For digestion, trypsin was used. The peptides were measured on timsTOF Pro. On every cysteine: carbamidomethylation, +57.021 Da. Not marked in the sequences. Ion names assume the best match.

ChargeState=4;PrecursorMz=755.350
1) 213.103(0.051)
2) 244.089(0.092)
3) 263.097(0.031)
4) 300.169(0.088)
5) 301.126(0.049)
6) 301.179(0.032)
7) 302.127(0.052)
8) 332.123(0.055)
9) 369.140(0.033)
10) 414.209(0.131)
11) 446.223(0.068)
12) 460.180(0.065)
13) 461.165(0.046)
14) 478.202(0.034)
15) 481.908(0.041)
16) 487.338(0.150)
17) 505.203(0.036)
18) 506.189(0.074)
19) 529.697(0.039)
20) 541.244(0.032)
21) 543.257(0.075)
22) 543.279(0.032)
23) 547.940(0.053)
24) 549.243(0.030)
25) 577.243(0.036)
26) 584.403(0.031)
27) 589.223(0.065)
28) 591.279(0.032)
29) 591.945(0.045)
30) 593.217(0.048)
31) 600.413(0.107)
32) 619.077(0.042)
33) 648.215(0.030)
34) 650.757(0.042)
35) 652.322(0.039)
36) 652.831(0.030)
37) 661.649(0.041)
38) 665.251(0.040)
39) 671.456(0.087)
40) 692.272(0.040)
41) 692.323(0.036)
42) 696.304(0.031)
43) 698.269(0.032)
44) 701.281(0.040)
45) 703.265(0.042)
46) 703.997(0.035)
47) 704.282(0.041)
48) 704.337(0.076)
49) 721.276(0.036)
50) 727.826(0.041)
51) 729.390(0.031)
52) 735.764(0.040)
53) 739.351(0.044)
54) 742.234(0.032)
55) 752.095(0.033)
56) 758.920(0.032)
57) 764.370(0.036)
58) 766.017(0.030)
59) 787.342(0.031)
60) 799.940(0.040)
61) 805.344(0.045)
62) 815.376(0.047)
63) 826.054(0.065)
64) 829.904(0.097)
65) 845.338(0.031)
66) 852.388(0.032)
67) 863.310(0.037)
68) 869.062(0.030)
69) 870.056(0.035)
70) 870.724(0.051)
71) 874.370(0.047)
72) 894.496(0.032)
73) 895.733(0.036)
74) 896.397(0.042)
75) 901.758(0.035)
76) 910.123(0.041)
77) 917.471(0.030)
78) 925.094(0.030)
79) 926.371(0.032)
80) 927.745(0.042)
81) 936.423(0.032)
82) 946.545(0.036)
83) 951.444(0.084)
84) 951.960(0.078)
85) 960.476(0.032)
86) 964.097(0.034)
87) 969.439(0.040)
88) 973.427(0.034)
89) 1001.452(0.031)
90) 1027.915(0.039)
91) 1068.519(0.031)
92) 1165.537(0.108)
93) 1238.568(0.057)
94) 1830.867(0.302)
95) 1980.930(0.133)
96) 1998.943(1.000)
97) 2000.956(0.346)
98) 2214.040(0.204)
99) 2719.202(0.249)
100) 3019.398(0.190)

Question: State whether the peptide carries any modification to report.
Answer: No, none.

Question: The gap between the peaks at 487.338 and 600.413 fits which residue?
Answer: They sit 113.075 apart, and that matches leucine or isoleucine (L/I) (residue mass 113.084).

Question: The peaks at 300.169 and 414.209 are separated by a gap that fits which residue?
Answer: For a gap of 114.040, the match is asparagine (N), with residue mass 114.043.

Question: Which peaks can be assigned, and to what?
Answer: 300.169 b2 | 301.126 WN internal | 414.209 b3 | 487.338 y4 | 506.189 NEFD internal | 543.257 b4 | 591.945 y16^3 | 600.413 y5 | 652.322 y12^2 | 671.456 y6 | 787.342 b6-H2O | 805.344 b6 | 826.054 y23^3 | 829.904 y15^2 | 869.062 y24^3 | 874.370 b7-H2O | 951.444 y18^2 | 1238.568 y23^2 | 1830.867 y17 | 1980.930 y19-H2O | 1998.943 y19 | 2214.040 y21 | 2719.202 y25

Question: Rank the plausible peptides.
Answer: LWNEFDSQPAGDFAHDDSDEAALALRK [confident]

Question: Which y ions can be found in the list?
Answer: y4, y5, y6, y12, y15, y16, y17, y18, y19, y21, y23, y24 and y25.